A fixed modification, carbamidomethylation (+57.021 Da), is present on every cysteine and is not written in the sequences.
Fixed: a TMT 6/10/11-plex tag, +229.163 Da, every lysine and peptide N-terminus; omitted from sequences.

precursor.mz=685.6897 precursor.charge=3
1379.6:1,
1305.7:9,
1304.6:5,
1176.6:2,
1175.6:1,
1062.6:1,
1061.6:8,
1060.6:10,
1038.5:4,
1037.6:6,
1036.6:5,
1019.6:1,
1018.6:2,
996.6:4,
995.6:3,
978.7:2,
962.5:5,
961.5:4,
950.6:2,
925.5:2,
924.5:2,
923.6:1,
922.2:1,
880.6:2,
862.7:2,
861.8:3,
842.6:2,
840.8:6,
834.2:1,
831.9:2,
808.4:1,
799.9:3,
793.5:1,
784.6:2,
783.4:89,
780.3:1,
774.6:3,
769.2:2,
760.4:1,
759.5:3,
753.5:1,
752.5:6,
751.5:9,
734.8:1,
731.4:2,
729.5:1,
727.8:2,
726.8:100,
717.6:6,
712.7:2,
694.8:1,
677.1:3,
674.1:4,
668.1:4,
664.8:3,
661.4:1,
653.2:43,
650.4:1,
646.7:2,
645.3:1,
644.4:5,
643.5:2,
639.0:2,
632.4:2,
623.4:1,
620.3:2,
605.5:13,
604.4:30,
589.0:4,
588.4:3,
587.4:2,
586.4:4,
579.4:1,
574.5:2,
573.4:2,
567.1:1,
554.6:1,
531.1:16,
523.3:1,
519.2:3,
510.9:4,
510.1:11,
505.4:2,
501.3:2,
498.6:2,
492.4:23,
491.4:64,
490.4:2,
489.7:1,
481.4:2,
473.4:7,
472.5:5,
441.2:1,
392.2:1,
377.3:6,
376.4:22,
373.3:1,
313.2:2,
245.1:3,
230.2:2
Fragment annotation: y1 +K at 376.4, y2 +D at 491.4, y3 +L at 604.4, y4 +F at 751.5, y5 +E at 880.6, y6 +D at 995.6, b3 +ELT at 573.4, b4 +A at 644.4, b5 +D at 759.5, b7 +SD at 961.5, b7++ at 481.4, b8 +V at 1060.6, b8++ at 531.1, b9++ +D at 588.4, b10 +E at 1304.6, b10++ at 653.2, b11++ +F at 726.8, b12++ +L at 783.4, y2-H2O at 473.4, y3-H2O at 586.4, y1 13C at 377.3, y2 13C at 492.4, y3-H2O 13C at 587.4, b4 13C at 645.3, b5 13C at 760.4, b8 13C at 1061.6
Peptide call: ELTADSDVDEFLDK
Assignment confidence: confident, 99%
Formula: C84[13C]8H145N17[15N]2O33
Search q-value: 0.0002
Taxon: Homo sapiens

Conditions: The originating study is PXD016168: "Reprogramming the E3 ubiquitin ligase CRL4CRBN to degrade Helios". This one is from Homo sapiens. Sample details: run type: fraction series; strain: Jurkat; material: cells; health: T-cell acute lymphoblastic leukemia cell line; time: 4 hours; tmt channels: vehicle (DMSO) x3, ALV1 1 µM, ALV2 1 µM; fraction: 16. Proteolysis was carried out with trypsin. Instrument and fragmentation method: Orbitrap Fusion Lumos, CID. Fragment masses are of low resolution, good to about 0.5 m/z.